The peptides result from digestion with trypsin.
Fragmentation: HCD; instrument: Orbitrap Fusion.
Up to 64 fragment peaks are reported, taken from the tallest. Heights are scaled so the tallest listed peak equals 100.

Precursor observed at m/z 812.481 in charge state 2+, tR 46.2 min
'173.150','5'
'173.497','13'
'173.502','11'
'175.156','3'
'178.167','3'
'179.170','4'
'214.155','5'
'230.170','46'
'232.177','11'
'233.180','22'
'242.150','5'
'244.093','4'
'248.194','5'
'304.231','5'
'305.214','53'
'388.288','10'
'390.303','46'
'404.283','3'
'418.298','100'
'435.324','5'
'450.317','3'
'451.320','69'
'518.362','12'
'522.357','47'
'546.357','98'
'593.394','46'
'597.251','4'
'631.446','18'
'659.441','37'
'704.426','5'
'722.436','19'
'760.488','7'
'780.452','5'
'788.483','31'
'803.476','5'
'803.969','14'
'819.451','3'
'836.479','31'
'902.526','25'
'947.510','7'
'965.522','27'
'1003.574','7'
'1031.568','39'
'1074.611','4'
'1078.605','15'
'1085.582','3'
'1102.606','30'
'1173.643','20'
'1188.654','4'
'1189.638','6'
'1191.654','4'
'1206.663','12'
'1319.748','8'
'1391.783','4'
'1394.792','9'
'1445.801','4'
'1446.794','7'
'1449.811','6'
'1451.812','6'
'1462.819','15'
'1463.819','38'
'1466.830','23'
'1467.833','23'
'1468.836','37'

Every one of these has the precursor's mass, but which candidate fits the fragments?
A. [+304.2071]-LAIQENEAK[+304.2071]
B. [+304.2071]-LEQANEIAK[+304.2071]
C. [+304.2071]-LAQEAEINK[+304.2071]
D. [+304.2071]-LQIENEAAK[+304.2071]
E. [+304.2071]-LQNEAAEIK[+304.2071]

D

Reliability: confident, 99%
Annotated peaks:
* 418.30 = b1
* 546.36 = b2
* 451.32 = y1
* 305.21 = whole tag
* 522.36 = y2
* 390.30 = a1
* 593.39 = y3
* 1031.57 = b6
* 659.44 = b3
* 836.48 = y5
* 788.48 = b4
* 1102.61 = b7
* 965.52 = y6
* 902.53 = b5
* 1173.64 = b8
* 722.44 = y4
* 631.45 = a3
* 1078.61 = y7
* 803.97 = p-NH3++
* 518.36 = a2
* 1206.66 = y8
* 947.51 = y6-H2O
* 1003.57 = a6
* 760.49 = a4
* 1189.64 = y8-NH3
* 704.43 = y4-H2O
* 803.48 = p-H2O++
* 242.15 = internal QI
* 214.16 = internal QI-CO
* 244.09 = internal EN
* 1188.65 = y8-H2O
* 1074.61 = a7
* 819.45 = y5-NH3
* 1085.58 = b7-NH3